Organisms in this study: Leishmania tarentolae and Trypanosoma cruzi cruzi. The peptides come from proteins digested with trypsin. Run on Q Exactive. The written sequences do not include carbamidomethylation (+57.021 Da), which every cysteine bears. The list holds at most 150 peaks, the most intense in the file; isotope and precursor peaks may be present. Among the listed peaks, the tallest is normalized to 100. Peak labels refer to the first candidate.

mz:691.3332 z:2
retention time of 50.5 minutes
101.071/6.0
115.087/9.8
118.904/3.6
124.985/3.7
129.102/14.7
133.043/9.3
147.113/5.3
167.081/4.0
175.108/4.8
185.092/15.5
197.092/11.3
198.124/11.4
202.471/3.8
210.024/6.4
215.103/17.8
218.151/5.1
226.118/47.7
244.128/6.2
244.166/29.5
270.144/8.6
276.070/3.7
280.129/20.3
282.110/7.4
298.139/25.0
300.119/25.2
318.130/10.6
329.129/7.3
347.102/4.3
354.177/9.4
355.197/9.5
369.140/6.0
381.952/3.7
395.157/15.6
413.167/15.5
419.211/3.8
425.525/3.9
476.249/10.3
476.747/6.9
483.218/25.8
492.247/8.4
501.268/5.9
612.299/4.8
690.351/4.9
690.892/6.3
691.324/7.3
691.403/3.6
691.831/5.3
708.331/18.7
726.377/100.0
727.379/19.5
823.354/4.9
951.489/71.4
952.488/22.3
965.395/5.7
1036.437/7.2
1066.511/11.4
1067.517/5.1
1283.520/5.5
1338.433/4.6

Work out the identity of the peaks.
147.113: y1 +K; 244.166: y2 +P; 501.268: y4 +QE; 726.377: y6 +PQ; 951.489: y8 +PQ; 476.249: y8^2; 1066.511: y9 +D; 215.103: b2 +(ac)-AT; 129.102: y1-H2O; 355.197: y3-H2O; 612.299: y5-NH3; 419.211: y7-NH3^2; 197.092: b2-H2O; 298.139: b3-H2O; 413.167: b4-H2O; 198.124: internal PQ-CO; 226.118: internal PQ; 300.119: internal TTD-H2O; 318.130: internal TTD; 354.177: internal QPQ; 483.218: internal PQQE; 708.331: internal PQPQQE; 101.071: Imm-Q; 476.747: y8^2 13C; 727.379: y6 13C; 952.488: y8 13C; 1067.517: y9 13C

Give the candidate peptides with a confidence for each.
- (ac)-ATTDPQPQQEPK	0.99

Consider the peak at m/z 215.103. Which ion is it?
The signal at m/z 215.103 corresponds to b2, namely the first 2 residues (AT), charge 1+.

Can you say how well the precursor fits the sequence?
The computed m/z is 691.3333; the error is therefore -0.2 ppm.